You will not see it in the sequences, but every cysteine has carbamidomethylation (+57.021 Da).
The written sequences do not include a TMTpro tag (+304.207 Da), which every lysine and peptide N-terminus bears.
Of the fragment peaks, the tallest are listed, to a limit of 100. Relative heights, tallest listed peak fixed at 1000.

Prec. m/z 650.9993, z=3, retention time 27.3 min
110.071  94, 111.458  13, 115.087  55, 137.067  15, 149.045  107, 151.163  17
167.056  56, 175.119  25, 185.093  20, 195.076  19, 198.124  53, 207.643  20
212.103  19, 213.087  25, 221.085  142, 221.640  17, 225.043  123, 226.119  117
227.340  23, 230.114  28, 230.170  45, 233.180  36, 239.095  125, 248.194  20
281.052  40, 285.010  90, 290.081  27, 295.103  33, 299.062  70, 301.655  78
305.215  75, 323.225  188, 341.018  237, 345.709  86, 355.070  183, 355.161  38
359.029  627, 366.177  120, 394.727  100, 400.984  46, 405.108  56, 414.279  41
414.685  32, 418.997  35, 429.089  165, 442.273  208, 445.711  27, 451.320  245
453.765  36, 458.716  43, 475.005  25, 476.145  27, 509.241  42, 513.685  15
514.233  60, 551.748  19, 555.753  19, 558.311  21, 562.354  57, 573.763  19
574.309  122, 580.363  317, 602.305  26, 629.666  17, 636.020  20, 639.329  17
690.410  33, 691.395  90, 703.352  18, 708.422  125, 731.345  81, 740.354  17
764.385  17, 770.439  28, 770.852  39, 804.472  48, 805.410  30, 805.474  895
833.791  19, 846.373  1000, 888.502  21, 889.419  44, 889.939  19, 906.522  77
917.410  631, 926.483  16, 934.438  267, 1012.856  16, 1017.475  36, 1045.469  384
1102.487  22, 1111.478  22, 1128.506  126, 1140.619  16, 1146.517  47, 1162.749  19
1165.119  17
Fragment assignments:
m/z 110.07: imm H
m/z 198.12: PQ-CO internal
m/z 212.10: QT-H2O internal
m/z 221.64: b1^2+
m/z 226.12: PQ internal
m/z 230.11: QT internal
m/z 290.08: CE internal
m/z 301.66: b2^2+
m/z 305.22: cleaved tag
m/z 345.71: y3-H2O^2+
m/z 355.16: PQE internal
m/z 366.18: b3^2+
m/z 394.73: y4-NH3^2+
m/z 405.11: CED internal
m/z 414.28: a1
m/z 414.69: b4-H2O^2+
m/z 442.27: b1
m/z 451.32: y1
m/z 453.77: y5^2+
m/z 476.15: CEDA internal
m/z 514.23: b6-H2O^2+
m/z 562.35: y2-H2O
m/z 573.76: b7^2+
m/z 574.31: a2
m/z 580.36: y2
m/z 602.31: b2
m/z 690.41: y3-H2O
m/z 691.40: y3-NH3
m/z 703.35: a3
m/z 708.42: y3
m/z 731.35: b3
m/z 805.47: y4
m/z 846.37: b4
m/z 889.42: a5
m/z 906.52: y5
m/z 917.41: b5
m/z 1017.48: a6
m/z 1045.47: b6
m/z 1128.51: b7-H2O
m/z 1146.52: b7
First choice: HCEDAQTPQEK
Assignment confidence: 99%
Modifications: only the fixed ones
Chemical formula: C69[13C]14H133N19[15N]4O28S
Bonds covered: 10 of 10
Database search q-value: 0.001
Precursor neutral mass: 1949.976 Da
Cleavage: one end was not made by the enzyme

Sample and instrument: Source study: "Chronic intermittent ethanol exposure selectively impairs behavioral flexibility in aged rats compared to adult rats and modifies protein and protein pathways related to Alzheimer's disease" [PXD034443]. Organism(s): Rattus norvegicus. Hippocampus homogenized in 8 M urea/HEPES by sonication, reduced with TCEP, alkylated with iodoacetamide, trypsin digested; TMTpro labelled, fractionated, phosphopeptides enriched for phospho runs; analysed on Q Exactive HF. The sample: material: hippocampus; time: young adult (8 weeks old at start); tmt mix: ethanol gavage and water gavage rats; fraction: 12. The enzyme used for digestion was trypsin. Run on Q Exactive HF.